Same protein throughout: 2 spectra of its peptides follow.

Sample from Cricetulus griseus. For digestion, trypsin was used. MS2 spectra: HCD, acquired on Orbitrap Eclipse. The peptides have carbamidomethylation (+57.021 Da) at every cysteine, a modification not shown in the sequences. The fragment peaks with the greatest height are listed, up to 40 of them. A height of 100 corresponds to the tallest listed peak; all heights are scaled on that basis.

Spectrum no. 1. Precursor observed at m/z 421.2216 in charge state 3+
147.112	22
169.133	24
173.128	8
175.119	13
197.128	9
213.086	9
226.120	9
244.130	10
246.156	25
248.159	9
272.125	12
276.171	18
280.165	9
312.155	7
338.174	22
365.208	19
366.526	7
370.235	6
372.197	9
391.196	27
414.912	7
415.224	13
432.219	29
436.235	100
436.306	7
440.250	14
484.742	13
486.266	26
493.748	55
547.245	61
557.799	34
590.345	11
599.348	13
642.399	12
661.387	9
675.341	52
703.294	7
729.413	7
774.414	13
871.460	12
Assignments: y_1 = 175.119; y_2 = 246.156; y_4 = 432.219; y_5 = 547.245; y_6 = 675.341; y_6(2+) = 338.174; y_7 = 774.414; y_8 = 871.460; y_8(2+) = 436.235; y_9(2+) = 493.748; y_10(2+) = 557.799; y_10(3+) = 372.197; b_2 = 276.171; b_3 = 391.196; y_9-H2O(2+) = 484.742; p-H2O(3+) = 415.224; PV-CO internal = 169.133; PV internal = 197.128; DP internal = 213.086; KD internal = 244.130; DPV internal = 312.155; KDPV internal = 440.250
Matches:
1. FKDPVKDGEAR - near certain

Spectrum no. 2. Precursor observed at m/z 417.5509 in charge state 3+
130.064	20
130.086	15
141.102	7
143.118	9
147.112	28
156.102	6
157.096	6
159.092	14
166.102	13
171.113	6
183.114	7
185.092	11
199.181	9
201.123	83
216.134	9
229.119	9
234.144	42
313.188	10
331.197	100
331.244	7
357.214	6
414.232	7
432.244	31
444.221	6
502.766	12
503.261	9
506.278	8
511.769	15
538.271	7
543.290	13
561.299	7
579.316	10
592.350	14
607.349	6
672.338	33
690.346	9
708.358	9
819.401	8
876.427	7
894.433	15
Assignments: y_1 = 147.112; y_2 = 234.144; y_3 = 331.197; y_3(2+) = 166.102; y_4 = 432.244; y_5 = 579.316; y_6 = 708.358; y_7 = 894.433; y_8(2+) = 511.769; b_2 = 229.119; b_3 = 357.214; b_4 = 543.290; b_5 = 672.338; b_6 = 819.401; y_1-NH3 = 130.086; y_2-H2O = 216.134; y_3-H2O = 313.188; y_3-H2O(2+) = 157.096; y_4-H2O = 414.232; y_5-H2O = 561.299; y_6-H2O = 690.346; y_7-H2O = 876.427; y_8-H2O(2+) = 502.766; y_8-NH3(2+) = 503.261; a_2 = 201.123; PS internal = 185.092; KWE internal = 444.221; immonium W = 159.092
Matches:
1. DIKWEFTPSK - near certain

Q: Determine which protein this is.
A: V-type proton ATPase catalytic subunit A (Atp6v1a, G3H066).

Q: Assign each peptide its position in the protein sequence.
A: DIKWEFTPSK (130-139), FKDPVKDGEAR (586-596).

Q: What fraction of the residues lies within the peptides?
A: They cover 21 of 617 residues (3%).